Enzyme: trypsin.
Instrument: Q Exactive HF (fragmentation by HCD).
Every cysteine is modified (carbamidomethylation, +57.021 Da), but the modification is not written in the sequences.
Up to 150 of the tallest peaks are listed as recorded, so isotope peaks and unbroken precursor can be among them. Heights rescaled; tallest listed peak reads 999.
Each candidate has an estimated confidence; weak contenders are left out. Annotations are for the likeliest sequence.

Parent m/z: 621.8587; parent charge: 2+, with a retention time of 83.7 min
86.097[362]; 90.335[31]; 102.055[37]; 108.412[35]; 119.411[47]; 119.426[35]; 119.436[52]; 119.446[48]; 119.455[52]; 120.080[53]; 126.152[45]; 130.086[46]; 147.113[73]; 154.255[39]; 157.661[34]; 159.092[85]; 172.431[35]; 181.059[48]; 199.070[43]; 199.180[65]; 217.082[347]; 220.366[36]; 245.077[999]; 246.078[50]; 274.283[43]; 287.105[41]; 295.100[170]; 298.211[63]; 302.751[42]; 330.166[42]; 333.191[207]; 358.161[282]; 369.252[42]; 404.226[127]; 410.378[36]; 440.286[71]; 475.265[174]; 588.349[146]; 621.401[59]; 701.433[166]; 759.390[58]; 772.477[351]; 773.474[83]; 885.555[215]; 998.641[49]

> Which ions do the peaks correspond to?
245.077: b2 | 86.097: L/I immonium | 772.477: y7 | 217.082: a2 | 358.161: b3 | 885.555: y8 | 333.191: y2 | 475.265: y4 | 701.433: y6 | 588.349: y5 | 404.226: y3 | 159.092: W immonium | 773.474: y7 iso1 | 147.113: y1 | 298.211: internal-LLA | 246.078: b2 iso1 | 998.641: y9 | 130.086: y1-NH3 | 369.252: internal-ALLA | 330.166: a3 | 102.055: E immonium

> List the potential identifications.
DELLALLAAWK (99%)